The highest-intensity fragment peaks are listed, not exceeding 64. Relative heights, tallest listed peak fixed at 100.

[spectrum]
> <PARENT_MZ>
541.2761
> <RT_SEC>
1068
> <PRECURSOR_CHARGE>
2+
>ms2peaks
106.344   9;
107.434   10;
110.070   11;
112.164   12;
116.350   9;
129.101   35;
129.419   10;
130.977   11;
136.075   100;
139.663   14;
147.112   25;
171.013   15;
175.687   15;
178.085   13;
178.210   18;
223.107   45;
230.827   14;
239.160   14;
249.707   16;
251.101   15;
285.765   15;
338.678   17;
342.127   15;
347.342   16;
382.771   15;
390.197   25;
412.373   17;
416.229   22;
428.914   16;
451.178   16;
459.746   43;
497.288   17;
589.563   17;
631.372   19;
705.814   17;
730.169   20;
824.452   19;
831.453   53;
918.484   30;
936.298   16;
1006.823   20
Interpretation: YSAEIKNEK (confidence 95%)
Modifications: none; Calculated mass: 1080.5451 Da; Precursor mass error: -6.9 ppm; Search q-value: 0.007; Protein match: DegT/DnrJ/EryC1/StrS aminotransferase (Fjoh_2237, A5FHR1); Location: 264-272; Species: Flavobacterium johnsoniae
Interpreted peaks: 147.112 is y1+, 390.197 is y3+, 631.372 is y5+, 831.453 is y7+, 416.229 is y7++, 918.484 is y8+, 459.746 is y8++, 251.101 is b2+, 451.178 is b4+, 129.101 is y1-H2O+, 223.107 is a2+, 136.075 is immonium Y

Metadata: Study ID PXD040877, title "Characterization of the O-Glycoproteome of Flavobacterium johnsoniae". The sample was sourced from Flavobacterium johnsoniae UW101. Recorded for this sample: strain: UW101; material: soluble fraction; extract: SDS-PAGE gel bands, trypsin digest. Protease: trypsin. MS instrument: Orbitrap Fusion Lumos.